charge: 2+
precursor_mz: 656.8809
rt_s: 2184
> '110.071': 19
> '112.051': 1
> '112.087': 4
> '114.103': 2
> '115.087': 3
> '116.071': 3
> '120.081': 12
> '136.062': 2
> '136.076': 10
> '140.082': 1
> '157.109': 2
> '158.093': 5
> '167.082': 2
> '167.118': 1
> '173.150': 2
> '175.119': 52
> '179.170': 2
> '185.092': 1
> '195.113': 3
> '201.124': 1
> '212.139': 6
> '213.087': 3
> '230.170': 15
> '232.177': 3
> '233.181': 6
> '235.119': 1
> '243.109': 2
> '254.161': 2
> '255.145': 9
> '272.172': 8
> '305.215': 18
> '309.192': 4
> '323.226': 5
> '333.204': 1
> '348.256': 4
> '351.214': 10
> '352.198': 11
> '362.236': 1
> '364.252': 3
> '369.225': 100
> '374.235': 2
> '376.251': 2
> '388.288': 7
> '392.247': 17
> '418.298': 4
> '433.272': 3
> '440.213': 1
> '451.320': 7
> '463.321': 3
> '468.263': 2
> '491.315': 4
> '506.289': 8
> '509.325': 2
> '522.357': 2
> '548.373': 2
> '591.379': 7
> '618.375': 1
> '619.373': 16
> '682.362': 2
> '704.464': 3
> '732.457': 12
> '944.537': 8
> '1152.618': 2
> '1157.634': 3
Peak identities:
- y1, 175.12
- y2, 272.17
- y3, 369.23
- b1, 392.25
- b3, 506.29
- b4, 619.37
- b5, 732.46
- b7, 944.54
- y1-18, 157.11
- y1-17, 158.09
- y2-18, 254.16
- y2-17, 255.15
- y3-18, 351.21
- y3-17, 352.20
- a1, 364.25
- a4, 591.38
- a5, 704.46
- internal PP-28, 167.12
- internal PD-28, 185.09
- internal PP, 195.11
- internal PD, 213.09
- imm R-17, 112.09
- tag ion, 305.22
Sequence: (tmtpro)-SGGLLPDPPR
Conf.: 0.99
Mods: a TMTpro tag on the N-terminus
Elemental formula: C52[13C]7H98N14[15N]2O17
Precursor error: +0.1 ppm
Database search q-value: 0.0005
Protein match: YLP motif-containing protein 1 (YLPM1, P49750)
Position in protein: 741-750
Organism: Homo sapiens
Measured neutral mass: 1311.747 Da
Residues the ladder does not order: P6-D7

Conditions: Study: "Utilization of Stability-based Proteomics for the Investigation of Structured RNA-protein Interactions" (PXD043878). The material is from Homo sapiens. Sample details: strain: LNCaP; material: nuclear lysate. The peptides result from digestion with trypsin. The peptide ions were fragmented by HCD; the mass spectrometer was Orbitrap Exploris 480.